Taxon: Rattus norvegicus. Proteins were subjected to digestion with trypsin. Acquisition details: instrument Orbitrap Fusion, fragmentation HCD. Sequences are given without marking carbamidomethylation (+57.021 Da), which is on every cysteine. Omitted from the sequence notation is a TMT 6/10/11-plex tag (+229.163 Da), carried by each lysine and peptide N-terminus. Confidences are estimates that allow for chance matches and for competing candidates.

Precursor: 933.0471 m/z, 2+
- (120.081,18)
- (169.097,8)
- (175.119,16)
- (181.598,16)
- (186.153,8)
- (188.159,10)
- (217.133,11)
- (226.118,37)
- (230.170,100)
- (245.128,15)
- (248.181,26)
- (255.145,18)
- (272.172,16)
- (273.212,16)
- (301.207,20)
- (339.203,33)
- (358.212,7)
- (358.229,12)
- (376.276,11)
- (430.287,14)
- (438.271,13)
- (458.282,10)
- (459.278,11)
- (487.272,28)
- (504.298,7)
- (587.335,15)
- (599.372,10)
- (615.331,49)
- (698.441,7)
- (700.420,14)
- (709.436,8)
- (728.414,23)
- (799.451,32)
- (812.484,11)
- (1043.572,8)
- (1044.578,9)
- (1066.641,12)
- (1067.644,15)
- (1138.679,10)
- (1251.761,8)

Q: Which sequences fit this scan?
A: AGEQLAPFLPQLVPR 0.99

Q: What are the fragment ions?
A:
m/z 120.081: Imm-F
m/z 169.097: internal AP
m/z 175.119: y1
m/z 217.133: internal PF-CO
m/z 226.118: internal PQ
m/z 230.170: cleaved tag
m/z 245.128: internal PF
m/z 255.145: y2-NH3
m/z 272.172: y2
m/z 273.212: a1
m/z 301.207: b1
m/z 339.203: internal LPQ
m/z 358.212: internal PFL
m/z 358.229: b2
m/z 438.271: internal PQLV
m/z 459.278: a3
m/z 487.272: b3
m/z 587.335: a4
m/z 615.331: b4
m/z 700.420: a5
m/z 709.436: y6
m/z 728.414: b5
m/z 799.451: b6
m/z 1043.572: b8
m/z 1044.578: b8 isotope
m/z 1066.641: y9
m/z 1067.644: y9 isotope

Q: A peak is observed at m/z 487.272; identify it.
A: m/z 487.272 is b3: the first 3 residues (AGE), charge 1+.

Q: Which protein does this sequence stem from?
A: Ecm29 proteasome adaptor and scaffold (Ecpas, A0A8I6A123), residues 1151 to 1165; the same sequence is also encoded elsewhere (other genes: 1).

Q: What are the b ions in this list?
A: b1, b2, b3, b4, b5, b6 and b8.